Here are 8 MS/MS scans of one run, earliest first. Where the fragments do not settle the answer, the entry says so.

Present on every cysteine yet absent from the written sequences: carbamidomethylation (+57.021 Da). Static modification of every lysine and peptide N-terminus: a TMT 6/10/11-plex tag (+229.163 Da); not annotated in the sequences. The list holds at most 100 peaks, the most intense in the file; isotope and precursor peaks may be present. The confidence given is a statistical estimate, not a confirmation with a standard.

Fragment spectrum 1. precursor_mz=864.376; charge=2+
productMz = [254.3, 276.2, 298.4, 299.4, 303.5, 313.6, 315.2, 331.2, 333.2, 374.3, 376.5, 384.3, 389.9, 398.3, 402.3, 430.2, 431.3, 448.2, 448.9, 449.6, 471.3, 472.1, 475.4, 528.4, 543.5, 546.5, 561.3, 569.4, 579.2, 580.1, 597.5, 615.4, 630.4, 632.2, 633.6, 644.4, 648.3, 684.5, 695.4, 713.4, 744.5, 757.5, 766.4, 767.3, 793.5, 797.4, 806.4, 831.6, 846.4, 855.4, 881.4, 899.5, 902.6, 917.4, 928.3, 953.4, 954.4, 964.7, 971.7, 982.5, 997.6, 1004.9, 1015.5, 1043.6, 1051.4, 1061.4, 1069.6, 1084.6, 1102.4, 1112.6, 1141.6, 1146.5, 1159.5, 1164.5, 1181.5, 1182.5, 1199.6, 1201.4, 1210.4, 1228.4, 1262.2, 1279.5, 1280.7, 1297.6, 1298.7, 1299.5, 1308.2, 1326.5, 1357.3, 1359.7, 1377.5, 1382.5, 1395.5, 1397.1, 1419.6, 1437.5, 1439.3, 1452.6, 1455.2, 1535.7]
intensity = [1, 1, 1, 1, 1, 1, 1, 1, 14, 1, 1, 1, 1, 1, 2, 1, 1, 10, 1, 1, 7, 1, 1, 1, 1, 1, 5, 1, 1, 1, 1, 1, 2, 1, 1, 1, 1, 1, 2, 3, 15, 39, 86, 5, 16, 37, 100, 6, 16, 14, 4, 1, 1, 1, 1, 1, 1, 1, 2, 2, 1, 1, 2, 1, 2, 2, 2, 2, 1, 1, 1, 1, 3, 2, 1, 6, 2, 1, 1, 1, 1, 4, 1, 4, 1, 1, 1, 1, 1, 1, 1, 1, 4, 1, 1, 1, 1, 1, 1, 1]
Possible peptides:
1) TAS[Phospho]GSSVTS[Phospho]LDGTR (confidence 55%)
2) TAS[Phospho]GSSVT[Phospho]SLDGTR (confidence 20%)
3) TAS[Phospho]GSS[Phospho]VTSLDGTR (confidence 15%)
4) T[Phospho]ASGSSVTS[Phospho]LDGTR (confidence 5%)
These differ only in where the modification sits.
Protein match: Protein NDRG1 (NDRG1, Q92597); Protein's organism: Homo sapiens
Labelled peaks (top candidate): 333.2 is y(3); 448.2 is y(4); 471.3 is b(3)-H3PO4; 472.1 is b(3)-H3PO4 isotope; 528.4 is b(4)-H3PO4; 561.3 is y(5); 713.4 is b(5); 855.4 is precursor-H2O++; 881.4 is b(7)-H2O; 1015.5 is y(9); 1159.5 is y(11); 1182.5 is b(10)-H3PO4; 1297.6 is b(11)-H3PO4; 1298.7 is b(11)-H3PO4 isotope; 1395.5 is b(11)

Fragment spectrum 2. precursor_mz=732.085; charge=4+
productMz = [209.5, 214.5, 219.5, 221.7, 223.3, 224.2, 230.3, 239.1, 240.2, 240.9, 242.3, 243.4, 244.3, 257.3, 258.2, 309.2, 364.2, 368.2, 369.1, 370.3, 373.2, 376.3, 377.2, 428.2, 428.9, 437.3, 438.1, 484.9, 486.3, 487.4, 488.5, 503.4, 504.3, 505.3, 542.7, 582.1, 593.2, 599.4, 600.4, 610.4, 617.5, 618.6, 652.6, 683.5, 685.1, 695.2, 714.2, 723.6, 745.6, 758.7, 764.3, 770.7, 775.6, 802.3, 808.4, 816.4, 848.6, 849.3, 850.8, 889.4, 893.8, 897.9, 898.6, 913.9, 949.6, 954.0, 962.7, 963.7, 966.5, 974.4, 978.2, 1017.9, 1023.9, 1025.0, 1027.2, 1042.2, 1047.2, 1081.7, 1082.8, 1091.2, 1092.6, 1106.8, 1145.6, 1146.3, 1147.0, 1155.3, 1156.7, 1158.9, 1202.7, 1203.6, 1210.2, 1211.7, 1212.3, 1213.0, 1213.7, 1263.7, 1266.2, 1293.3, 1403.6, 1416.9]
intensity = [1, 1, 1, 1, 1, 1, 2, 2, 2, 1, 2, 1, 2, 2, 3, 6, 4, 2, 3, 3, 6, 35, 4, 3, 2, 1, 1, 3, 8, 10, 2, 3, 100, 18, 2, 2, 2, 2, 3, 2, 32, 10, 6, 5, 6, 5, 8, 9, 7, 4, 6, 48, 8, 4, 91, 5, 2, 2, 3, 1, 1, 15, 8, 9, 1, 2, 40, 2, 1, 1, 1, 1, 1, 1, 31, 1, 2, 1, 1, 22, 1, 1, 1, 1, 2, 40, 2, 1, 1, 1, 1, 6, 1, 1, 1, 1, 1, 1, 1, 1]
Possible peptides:
1) YQEDS[Phospho]DPERSDYEEQQLQK (confidence 60%)
2) Y[Phospho]QEDSDPERSDYEEQQLQK (confidence 25%)
3) YQEDSDPERS[Phospho]DYEEQQLQK (confidence 15%)
These differ only in where the modification sits.
Protein match: RNA demethylase ALKBH5 (ALKBH5, Q6P6C2); Protein's organism: Homo sapiens
Labelled peaks (top candidate): 309.2 is y(3)++; 376.3 is y(1); 377.2 is y(1) isotope; 486.3 is y(2)-H2O; 487.4 is y(2)-NH3; 488.5 is y(2)-NH3 isotope; 503.4 is b(2)-H2O; 504.3 is y(2); 505.3 is y(2) isotope; 600.4 is y(3)-NH3; 617.5 is y(3); 618.6 is y(3) isotope; 745.6 is y(4); 758.7 is b(10)++; 816.4 is b(11)++; 849.3 is b(12)-H3PO4++; 897.9 is b(12)++; 913.9 is b(13)-H3PO4++; 962.7 is b(13)++; 1027.2 is b(14)++; 1047.2 is b(6); 1091.2 is b(15)++; 1155.3 is b(16)++; 1211.7 is b(17)++

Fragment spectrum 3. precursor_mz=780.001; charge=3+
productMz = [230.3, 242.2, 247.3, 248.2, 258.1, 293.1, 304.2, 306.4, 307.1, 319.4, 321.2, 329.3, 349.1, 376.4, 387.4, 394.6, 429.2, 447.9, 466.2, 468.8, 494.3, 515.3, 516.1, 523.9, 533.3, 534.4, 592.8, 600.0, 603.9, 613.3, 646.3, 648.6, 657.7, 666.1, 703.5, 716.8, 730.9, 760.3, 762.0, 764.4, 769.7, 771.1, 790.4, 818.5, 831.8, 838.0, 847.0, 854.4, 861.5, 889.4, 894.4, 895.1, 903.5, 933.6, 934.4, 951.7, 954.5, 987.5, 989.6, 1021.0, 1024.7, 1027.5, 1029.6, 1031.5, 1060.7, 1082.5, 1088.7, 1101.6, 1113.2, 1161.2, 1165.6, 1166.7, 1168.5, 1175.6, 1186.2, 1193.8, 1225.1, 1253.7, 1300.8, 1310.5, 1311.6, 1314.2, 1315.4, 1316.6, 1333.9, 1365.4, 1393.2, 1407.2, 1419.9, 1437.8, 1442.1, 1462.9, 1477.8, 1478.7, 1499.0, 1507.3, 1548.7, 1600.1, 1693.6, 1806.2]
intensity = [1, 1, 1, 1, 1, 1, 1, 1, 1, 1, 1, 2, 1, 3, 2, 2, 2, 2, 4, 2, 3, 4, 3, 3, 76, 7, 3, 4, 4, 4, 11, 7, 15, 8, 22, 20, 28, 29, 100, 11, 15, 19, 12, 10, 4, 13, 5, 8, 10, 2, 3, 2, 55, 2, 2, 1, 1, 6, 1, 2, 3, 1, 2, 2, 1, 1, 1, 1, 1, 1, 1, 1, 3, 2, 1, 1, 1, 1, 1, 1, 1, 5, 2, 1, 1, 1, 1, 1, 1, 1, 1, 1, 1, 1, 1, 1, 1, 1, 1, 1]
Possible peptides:
1) S[Phospho]S[Phospho]SM[Oxidation]SSLTGAYASGIPSSSR (confidence 20%)
2) SS[Phospho]SM[Oxidation]SS[Phospho]LTGAYASGIPSSSR (confidence 10%)
3) SS[Phospho]SM[Oxidation]S[Phospho]SLTGAYASGIPSSSR (confidence 10%)
4) SS[Phospho]S[Phospho]M[Oxidation]SSLTGAYASGIPSSSR (confidence 10%)
These differ only in where the modification sits.
Labelled peaks (top candidate): 466.2 is b(2)-H3PO4; 494.3 is b(7)-H3PO4++; 515.3 is y(5)-H2O; 533.3 is y(5); 534.4 is y(5) isotope; 646.3 is y(6); 657.7 is b(10)++; 703.5 is y(7); 762.0 is y(16)-H2O++; 769.7 is b(13)-H3PO4++; 771.1 is y(16)++; 790.4 is y(8); 818.5 is b(13)++; 838.0 is b(14)-H2O++; 847.0 is b(14)++; 854.4 is b(15)-H3PO4++; 861.5 is y(9); 894.4 is b(15)-H2O++; 903.5 is b(15)++; 987.5 is b(7)-H3PO4; 1024.7 is y(10); 1168.5 is b(8)-H2O

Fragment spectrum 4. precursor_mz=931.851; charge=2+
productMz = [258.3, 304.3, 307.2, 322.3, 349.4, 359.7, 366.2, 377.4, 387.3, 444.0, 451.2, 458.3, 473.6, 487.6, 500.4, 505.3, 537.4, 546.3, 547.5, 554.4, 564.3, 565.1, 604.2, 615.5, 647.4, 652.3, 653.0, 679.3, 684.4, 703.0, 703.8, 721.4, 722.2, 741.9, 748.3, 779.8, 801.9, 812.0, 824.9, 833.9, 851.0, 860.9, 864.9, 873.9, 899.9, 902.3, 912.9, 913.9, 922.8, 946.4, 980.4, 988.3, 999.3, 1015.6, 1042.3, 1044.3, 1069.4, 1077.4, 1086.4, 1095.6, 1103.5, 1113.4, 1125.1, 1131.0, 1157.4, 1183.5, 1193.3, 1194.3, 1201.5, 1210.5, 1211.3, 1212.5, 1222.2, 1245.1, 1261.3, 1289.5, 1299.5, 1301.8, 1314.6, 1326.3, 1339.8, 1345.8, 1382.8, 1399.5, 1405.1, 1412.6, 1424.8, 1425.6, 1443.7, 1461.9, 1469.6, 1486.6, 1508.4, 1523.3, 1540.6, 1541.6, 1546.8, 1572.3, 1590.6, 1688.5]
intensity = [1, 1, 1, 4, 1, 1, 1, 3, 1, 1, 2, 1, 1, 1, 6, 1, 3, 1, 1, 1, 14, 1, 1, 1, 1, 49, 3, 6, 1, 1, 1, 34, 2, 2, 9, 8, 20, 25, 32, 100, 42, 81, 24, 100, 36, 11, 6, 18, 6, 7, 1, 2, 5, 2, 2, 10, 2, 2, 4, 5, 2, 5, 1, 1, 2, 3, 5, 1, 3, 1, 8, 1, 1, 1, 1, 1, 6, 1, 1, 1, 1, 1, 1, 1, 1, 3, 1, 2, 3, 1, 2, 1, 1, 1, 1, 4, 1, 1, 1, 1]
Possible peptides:
1) FCDS[Phospho]PTS[Phospho]DLEM[Oxidation]R (confidence 60%)
2) FCDS[Phospho]PT[Phospho]SDLEM[Oxidation]R (confidence 35%)
These differ only in where the modification sits.
Protein match: Zinc finger protein 609 (ZNF609, O15014); Protein's organism: Homo sapiens
Labelled peaks (top candidate): 322.3 is y(2); 377.4 is b(1); 451.2 is y(3); 537.4 is b(2); 564.3 is y(4); 565.1 is y(4) isotope; 652.3 is b(3); 679.3 is y(5); 721.4 is b(4)-H3PO4; 722.2 is b(4)-H3PO4 isotope; 748.3 is y(6)-H3PO4; 922.8 is precursor-H2O++; 946.4 is y(8)-H3PO4; 999.3 is b(6)-H2O; 1044.3 is y(8); 1086.4 is b(7)-H3PO4; 1113.4 is y(9)-H3PO4; 1193.3 is y(9)-H2O; 1194.3 is y(9)-H2O isotope; 1201.5 is b(8)-H3PO4; 1211.3 is y(9); 1212.5 is y(9) isotope; 1299.5 is b(8); 1314.6 is b(9)-H3PO4; 1412.6 is b(9); 1443.7 is b(10)-H3PO4; 1541.6 is b(10); 1590.6 is b(11)-H3PO4

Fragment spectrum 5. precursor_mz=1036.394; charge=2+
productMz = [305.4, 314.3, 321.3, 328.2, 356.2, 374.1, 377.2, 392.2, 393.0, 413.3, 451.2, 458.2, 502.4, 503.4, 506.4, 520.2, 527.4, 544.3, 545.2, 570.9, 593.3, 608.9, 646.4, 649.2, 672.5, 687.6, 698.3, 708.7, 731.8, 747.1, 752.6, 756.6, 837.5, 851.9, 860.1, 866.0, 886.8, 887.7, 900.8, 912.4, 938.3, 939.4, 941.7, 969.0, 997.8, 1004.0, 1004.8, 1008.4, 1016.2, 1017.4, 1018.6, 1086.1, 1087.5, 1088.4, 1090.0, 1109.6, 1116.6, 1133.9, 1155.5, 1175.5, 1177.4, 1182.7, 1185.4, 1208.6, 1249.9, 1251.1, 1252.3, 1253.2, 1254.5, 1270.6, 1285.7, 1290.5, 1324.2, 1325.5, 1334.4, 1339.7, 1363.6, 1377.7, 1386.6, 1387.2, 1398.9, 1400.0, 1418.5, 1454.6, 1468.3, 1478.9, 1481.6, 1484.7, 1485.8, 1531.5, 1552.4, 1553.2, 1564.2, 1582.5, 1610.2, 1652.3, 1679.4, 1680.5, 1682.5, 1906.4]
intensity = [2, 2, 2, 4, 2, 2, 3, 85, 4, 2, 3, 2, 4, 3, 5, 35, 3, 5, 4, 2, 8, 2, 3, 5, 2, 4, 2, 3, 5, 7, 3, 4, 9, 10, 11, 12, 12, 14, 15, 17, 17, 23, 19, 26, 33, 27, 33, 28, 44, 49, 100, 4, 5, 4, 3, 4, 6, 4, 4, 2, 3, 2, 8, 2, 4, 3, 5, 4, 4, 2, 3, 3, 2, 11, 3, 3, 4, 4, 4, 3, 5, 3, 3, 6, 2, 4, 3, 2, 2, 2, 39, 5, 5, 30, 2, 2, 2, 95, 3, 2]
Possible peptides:
1) FESPES[Phospho]QAS[Phospho]AEQPEM[Oxidation] (confidence 85%)
2) FES[Phospho]PESQAS[Phospho]AEQPEM[Oxidation] (confidence 15%)
These differ only in where the modification sits.
Bond coverage: 7 of 14; Protein match: Vacuolar protein sorting-associated protein 26A (VPS26A, O75436); Protein's organism: Homo sapiens
Labelled peaks (top candidate): 374.1 is y(3)-H2O; 377.2 is b(1); 392.2 is y(3); 393.0 is y(3) isotope; 506.4 is b(2); 520.2 is y(4); 593.3 is b(3); 649.2 is y(5); 672.5 is b(4)-H2O; 860.1 is y(8)-H3PO4; 1087.5 is b(8)-H3PO4; 1088.4 is b(8)-H3PO4 isotope; 1155.5 is y(10)-H3PO4; 1185.4 is b(8); 1254.5 is b(9)-H3PO4; 1325.5 is b(10)-H3PO4; 1334.4 is b(9)-H2O; 1454.6 is b(11)-H3PO4; 1552.4 is b(11); 1582.5 is b(12)-H3PO4; 1680.5 is b(12)

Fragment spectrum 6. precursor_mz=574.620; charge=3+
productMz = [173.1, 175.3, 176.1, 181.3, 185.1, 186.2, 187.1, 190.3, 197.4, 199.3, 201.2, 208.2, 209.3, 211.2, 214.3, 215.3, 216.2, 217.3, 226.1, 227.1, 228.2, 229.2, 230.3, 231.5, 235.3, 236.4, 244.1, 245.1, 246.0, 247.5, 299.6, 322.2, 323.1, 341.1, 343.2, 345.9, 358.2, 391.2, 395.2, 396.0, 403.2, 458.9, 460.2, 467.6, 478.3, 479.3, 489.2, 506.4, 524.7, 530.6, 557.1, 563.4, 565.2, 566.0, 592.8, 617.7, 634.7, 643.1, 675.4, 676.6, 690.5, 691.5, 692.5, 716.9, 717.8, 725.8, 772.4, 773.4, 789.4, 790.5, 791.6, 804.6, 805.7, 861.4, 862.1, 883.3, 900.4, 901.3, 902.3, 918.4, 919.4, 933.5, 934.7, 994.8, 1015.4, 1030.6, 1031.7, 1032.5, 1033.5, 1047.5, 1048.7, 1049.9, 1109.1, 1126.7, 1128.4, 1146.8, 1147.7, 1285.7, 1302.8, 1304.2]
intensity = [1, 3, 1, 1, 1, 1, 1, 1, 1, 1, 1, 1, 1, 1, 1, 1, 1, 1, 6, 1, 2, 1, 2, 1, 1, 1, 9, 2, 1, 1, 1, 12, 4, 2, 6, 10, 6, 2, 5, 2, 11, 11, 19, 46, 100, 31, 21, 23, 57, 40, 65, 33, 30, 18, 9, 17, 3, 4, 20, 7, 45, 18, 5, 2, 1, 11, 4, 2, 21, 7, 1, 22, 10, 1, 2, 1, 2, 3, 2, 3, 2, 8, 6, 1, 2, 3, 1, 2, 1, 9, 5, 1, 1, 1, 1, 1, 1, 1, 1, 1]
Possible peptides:
1) IYALNENVSS[Phospho]FR (confidence 90%)
2) IYALNENVS[Phospho]SFR (confidence 5%)
These differ only in where the modification sits.
Bond coverage: 9 of 11; Protein match: UV radiation resistance-associated gene protein (UVRAG, Q9P2Y5); Protein's organism: Homo sapiens
Labelled peaks (top candidate): 175.3 is y(1); 322.2 is y(2); 343.2 is b(1); 345.9 is b(4)++; 391.2 is y(3)-H3PO4; 395.2 is y(6)++; 460.2 is y(7)++; 467.6 is b(6)++; 478.3 is y(4)-H3PO4 or a(2); 489.2 is y(3); 506.4 is b(2); 524.7 is b(7)++; 617.7 is b(9)++; 675.4 is y(5); 690.5 is b(4) or y(11)++; 725.8 is b(11)-H3PO4++; 772.4 is y(6)-NH3; 773.4 is y(6)-NH3 isotope; 789.4 is y(6); 790.5 is y(6) isotope; 804.6 is b(5); 805.7 is b(5) isotope; 900.4 is y(7)-H2O; 901.3 is y(7)-NH3; 902.3 is y(7)-NH3 isotope; 918.4 is y(7); 919.4 is y(7) isotope; 933.5 is b(6); 1015.4 is y(8)-NH3; 1030.6 is b(7)-NH3; 1031.7 is b(7)-NH3 isotope; 1047.5 is b(7) or y(9)-H3PO4; 1302.8 is b(10)-H3PO4

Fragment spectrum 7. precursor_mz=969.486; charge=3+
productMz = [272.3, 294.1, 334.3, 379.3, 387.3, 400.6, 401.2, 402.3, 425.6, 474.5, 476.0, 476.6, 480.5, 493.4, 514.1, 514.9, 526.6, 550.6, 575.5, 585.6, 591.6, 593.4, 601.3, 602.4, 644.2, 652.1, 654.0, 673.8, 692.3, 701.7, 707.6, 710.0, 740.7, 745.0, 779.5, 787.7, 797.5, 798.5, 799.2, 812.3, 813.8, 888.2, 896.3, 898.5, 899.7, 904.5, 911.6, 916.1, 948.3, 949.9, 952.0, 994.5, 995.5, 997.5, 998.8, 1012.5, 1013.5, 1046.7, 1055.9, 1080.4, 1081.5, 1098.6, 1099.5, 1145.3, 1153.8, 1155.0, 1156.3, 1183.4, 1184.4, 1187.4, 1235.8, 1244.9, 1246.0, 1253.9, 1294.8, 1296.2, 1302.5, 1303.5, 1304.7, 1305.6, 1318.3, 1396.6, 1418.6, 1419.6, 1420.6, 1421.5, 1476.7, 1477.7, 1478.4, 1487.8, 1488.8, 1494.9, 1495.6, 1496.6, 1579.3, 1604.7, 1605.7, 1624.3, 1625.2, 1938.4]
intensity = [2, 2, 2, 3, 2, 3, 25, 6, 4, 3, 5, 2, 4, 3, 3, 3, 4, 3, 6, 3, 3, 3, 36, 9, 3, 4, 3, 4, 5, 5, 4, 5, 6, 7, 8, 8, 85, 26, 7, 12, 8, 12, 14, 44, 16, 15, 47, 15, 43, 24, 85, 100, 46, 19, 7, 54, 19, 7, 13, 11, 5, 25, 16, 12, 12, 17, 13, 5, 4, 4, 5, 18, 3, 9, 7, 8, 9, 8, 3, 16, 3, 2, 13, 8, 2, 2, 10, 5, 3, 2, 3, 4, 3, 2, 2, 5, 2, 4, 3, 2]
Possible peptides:
1) TNS[Phospho]AEVTPPVLSVM[Oxidation]GEATPVSIEPR (confidence 90%)
2) T[Phospho]NSAEVTPPVLSVM[Oxidation]GEATPVSIEPR (confidence 5%)
These differ only in where the modification sits.
Bond coverage: 12 of 24; Protein match: Mitotic deacetylase-associated SANT domain protein (MIDEAS, Q6PJG2); Protein's organism: Homo sapiens
Labelled peaks (top candidate): 272.3 is y(2); 401.2 is y(3); 402.3 is y(3) isotope; 601.3 is y(5); 602.4 is y(5) isotope; 652.1 is y(12)++; 779.5 is y(7)-H2O; 797.5 is y(7); 798.5 is y(7) isotope; 812.3 is b(5); 898.5 is y(8); 911.6 is b(6); 948.3 is y(18)++; 994.5 is b(7)-H2O; 995.5 is b(7)-H2O isotope; 998.8 is y(19)++; 1012.5 is b(7); 1013.5 is b(7) isotope; 1055.9 is b(18)++; 1098.6 is y(10); 1099.5 is y(10) isotope; 1153.8 is b(20)++; 1244.9 is b(22)-H2O++; 1253.9 is b(22)++; 1305.6 is b(10); 1418.6 is b(11); 1419.6 is b(11) isotope; 1487.8 is b(12)-H2O; 1488.8 is y(14); 1604.7 is b(13); 1605.7 is b(13) isotope

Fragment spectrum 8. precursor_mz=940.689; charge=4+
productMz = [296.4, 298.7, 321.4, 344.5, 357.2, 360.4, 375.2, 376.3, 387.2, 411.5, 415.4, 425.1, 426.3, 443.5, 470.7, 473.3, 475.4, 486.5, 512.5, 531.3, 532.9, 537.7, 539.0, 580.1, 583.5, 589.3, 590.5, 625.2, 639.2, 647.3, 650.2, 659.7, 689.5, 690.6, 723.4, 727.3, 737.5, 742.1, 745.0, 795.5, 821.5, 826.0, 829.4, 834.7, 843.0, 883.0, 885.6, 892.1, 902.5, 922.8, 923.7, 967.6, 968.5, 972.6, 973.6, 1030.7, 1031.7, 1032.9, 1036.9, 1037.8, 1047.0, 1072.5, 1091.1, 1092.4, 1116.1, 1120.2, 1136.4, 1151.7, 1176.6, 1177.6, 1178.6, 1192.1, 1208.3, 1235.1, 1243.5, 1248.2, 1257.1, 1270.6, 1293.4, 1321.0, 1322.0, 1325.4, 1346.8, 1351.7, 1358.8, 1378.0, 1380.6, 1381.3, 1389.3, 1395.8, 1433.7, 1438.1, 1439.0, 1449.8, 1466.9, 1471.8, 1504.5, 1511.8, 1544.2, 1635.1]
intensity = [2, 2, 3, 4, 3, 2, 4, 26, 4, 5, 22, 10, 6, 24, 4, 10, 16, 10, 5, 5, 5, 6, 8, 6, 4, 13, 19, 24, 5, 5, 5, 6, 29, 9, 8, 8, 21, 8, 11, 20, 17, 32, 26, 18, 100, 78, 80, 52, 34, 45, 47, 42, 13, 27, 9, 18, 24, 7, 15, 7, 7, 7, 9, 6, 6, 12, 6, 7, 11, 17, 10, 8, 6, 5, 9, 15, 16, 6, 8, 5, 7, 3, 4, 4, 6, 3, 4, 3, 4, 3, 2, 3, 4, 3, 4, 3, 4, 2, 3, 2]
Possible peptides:
1) NAPPGGDEPLAETES[Phospho]ES[Phospho]EAELAGFSPVVDVK (confidence 40%)
2) NAPPGGDEPLAET[Phospho]ESES[Phospho]EAELAGFSPVVDVK (confidence 35%)
3) NAPPGGDEPLAET[Phospho]ES[Phospho]ESEAELAGFSPVVDVK (confidence 20%)
These differ only in where the modification sits.
Protein match: Reticulophagy regulator 2 (RETREG2, Q8NC44); Protein's organism: Homo sapiens
Labelled peaks (top candidate): 344.5 is b(1); 376.3 is y(1); 415.4 is b(2); 443.5 is y(6)++; 475.4 is y(2); 512.5 is b(3); 589.3 is y(9)++ or b(10)++; 590.5 is y(3); 689.5 is y(4); 690.6 is y(4) isotope; 723.4 is b(6); 821.5 is b(7)-NH3; 885.6 is y(6); 967.6 is b(8); 968.5 is b(8) isotope; 972.6 is y(7); 973.6 is y(7) isotope; 1151.7 is b(20)-H3PO4++; 1176.6 is y(9); 1177.6 is b(10); 1178.6 is b(10) isotope; 1243.5 is b(22)-H3PO4++ or y(21)-H3PO4++; 1389.3 is b(25)-H3PO4++

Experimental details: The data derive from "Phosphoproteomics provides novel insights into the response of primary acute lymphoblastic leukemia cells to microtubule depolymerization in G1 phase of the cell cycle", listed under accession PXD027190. Source organism: Homo sapiens. RIPA lysis, FASP trypsin/LysC digestion, TMT10-plex labelling, TiO2 and Fe-NTA phosphopeptide enrichment, basic pH RP fractionation into 18 super-fractions, nanoLC C18, Orbitrap Fusion Lumos SPS-MS3. Sample details: strain: ALL-5 primary acute lymphoblastic leukemia cells; material: cells (G1 phase, elutriated); health: acute lymphoblastic leukemia; medium: Iscove's Modified Dulbecco's Medium with supplements; extract: phosphopeptide enriched (TiO2 and Fe-NTA). Digestion of the proteins employed trypsin. Instrument | Orbitrap Fusion Lumos. Fragment m/z values are accurate only to about 0.5.